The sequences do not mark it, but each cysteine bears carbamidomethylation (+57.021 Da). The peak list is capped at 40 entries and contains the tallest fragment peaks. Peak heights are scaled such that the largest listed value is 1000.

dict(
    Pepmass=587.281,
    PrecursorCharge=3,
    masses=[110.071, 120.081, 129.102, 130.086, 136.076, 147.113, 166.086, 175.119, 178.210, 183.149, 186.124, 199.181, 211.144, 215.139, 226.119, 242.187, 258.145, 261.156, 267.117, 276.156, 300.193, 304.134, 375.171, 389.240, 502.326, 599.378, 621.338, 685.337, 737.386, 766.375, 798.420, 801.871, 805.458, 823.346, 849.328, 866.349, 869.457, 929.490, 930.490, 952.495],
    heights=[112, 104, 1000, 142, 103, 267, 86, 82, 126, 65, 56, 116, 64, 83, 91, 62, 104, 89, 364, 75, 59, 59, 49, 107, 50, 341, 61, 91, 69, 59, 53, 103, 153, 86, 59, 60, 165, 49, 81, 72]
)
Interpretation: unknown
Observed mass: 1758.821 Da

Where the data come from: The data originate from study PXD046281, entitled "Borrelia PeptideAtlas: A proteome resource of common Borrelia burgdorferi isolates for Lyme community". The sample was prepared from Borreliella burgdorferi. Conditions of this sample: run type: fraction series; strain: B31-5A4; extract: total proteome, high pH reversed-phase fractionation; fraction: fraction 14.